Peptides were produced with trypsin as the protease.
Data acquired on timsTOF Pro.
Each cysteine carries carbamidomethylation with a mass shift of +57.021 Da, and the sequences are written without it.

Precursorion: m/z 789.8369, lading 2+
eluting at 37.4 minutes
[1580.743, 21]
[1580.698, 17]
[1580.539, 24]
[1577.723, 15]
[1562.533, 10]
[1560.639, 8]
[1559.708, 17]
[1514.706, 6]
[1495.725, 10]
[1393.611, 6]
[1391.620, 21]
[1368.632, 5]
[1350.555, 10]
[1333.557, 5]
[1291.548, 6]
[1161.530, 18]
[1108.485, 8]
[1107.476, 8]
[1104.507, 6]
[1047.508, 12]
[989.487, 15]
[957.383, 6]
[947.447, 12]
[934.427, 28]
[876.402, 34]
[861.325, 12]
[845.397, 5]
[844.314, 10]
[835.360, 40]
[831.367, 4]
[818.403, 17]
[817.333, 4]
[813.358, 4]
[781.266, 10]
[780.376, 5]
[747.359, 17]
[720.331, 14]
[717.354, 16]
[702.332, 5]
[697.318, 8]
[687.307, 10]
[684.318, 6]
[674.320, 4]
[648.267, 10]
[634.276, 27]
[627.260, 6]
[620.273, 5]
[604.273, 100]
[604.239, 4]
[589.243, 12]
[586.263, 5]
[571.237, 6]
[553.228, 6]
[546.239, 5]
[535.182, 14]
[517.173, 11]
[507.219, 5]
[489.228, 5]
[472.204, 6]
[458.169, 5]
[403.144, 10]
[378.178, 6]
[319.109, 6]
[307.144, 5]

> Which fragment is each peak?
  307.144 y2 +CK
  378.178 y3 +A
  507.219 y4 +E
  604.273 y5 +P
  717.354 y6 +I
  818.403 y7 +T
  947.447 y8 +E
  1107.476 y9 +C
  1350.555 y11 +NE
  472.204 b4
  586.263 y5-H2O
  844.314 b7-H2O
  957.383 b8-H2O
  458.169 internal PEAC
  1108.485 y9+i

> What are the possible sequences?
DINECETIPEACK
How sure: very strong
Looks chimeric with: SVTEGDIELSNEER [z=2] - b6 589.243, y5 634.276, y6 747.359, b8 831.367, y7 876.402, y8 989.487, y9 1104.507, y10 1161.530, y12 1391.620